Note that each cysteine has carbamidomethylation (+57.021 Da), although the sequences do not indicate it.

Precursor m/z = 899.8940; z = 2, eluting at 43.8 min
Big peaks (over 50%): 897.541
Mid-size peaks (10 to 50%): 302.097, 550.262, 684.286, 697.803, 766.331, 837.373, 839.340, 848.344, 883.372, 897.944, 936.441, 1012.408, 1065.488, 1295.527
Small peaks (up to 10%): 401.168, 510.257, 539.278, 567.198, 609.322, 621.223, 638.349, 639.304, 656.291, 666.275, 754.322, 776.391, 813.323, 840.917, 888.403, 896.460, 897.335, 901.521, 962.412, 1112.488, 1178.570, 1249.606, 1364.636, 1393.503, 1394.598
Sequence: GM(+15.99)TEDALEVATDPDYR [0.99]
Mods: oxidation on M2
Elemental formula: C74H115N19O31S
Error: +0.4 ppm
Matched intensity: 26%
Measured neutral mass: 1797.773 Da
Order taken from the database: G1-E4, T11-D12, P13-R16
Fragment matches: y4 = 550.262; b6 = 621.223; y6 = 766.331; y7 = 837.373; y8 = 936.441; b9 = 962.412; y9 = 1065.488; y10 = 1178.570; y11 = 1249.606; y12 = 1364.636

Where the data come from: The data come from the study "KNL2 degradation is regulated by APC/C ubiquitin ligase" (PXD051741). Sample from Arabidopsis thaliana. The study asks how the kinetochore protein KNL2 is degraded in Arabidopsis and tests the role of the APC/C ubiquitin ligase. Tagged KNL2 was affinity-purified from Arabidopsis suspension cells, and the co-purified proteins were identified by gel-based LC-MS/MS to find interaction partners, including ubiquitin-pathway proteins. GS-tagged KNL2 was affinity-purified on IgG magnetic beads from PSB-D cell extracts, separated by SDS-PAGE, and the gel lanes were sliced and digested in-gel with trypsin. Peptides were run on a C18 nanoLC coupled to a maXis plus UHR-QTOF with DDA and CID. Sample details: extract: IgG bead affinity purification, in-gel tryptic digest. The enzyme used for digestion was trypsin. Source instrument: maXis.